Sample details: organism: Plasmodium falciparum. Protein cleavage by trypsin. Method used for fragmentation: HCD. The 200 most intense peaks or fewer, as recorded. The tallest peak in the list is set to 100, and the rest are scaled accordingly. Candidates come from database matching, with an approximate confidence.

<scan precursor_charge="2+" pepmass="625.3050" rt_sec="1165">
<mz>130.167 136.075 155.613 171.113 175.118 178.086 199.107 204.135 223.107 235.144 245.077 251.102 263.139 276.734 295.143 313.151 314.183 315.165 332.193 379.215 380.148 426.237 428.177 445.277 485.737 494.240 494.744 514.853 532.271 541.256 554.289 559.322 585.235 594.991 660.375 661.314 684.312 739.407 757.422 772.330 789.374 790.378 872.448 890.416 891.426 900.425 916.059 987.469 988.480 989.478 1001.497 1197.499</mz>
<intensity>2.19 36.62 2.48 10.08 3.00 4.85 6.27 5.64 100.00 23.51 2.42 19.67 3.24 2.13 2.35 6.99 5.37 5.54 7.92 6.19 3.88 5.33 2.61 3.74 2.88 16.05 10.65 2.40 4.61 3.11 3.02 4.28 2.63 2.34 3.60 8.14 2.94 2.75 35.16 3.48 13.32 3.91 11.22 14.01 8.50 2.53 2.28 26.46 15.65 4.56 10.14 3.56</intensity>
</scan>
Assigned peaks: {"175.12": "y1", "532.27": "y4", "661.31": "y5", "789.37": "y6", "890.42": "y7", "987.47": "y8", "494.24": "y8^2+", "263.14": "b2", "235.14": "a2", "332.19": "a3", "426.24": "int VPTQ", "136.08": "imm Y", "494.74": "y8^2+ isotope", "790.38": "y6 isotope", "891.43": "y7 isotope", "988.48": "y8 isotope", "989.48": "y8 2nd isotope"}
Interpretation: YVPTQEEVER 99%
Modifications: none
Chemical formula: C54H84N14O20
Theoretical neutral mass: 1248.5986 Da
Matched intensity: 41%
Bond coverage: 6 of 9
Neutral mass: 1248.595 Da
Order not shown by the fragments: Y1-V2, E7-E9
Probably co-isolated: SYEDPTNIQGK, charge 2, m/z 626.29; its peaks: y2 204.14, b2 251.10, b3 380.15, y4 445.28, y5 559.32, y7 757.42, y8 872.45